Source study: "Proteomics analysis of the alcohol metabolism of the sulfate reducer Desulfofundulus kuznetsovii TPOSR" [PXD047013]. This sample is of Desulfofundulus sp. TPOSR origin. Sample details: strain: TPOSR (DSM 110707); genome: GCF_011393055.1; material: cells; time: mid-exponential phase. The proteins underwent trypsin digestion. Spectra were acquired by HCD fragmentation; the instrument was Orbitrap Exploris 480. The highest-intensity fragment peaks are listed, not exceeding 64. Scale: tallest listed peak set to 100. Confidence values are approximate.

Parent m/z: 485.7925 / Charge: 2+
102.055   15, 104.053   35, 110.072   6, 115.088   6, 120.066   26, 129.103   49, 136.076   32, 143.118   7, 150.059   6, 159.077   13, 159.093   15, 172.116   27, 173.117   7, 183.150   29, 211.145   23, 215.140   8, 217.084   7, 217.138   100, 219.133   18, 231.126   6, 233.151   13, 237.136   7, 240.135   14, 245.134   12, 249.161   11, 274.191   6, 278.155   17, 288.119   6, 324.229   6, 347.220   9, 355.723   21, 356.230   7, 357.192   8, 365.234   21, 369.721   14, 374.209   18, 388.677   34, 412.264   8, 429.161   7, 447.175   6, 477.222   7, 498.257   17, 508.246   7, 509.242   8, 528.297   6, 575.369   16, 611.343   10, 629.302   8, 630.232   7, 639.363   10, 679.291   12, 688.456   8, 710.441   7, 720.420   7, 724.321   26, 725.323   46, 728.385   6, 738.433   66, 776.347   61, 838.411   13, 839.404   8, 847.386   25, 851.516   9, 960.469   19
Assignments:
- y1-H2O, 102.06
- Imm-H, 110.07
- y1, 120.07
- Imm-Y, 136.08
- y2-H2O, 215.14
- y2, 233.15
- b3-H2O, 347.22
- b3, 365.23
- b6 2+, 369.72
- internal PIY, 374.21
- b5, 575.37
- a6, 710.44
- b6-H2O, 720.42
- b6, 738.43
- b7, 851.52
Likeliest peptide: KHVPIYIT
Assignment confidence: 0.95
PTMs: none
Molecular formula: C47H75N11O11
Precursor error: +5.9 ppm
Explained intensity: 24%
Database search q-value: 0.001
From protein: Small ribosomal subunit protein uS19 (rpsS, A0A1M6G877)
Residues: 56-63
Neutral mass: 969.570 Da
Cleavage: one end was not made by the enzyme
Order taken from the database: K1-V3, P4-I5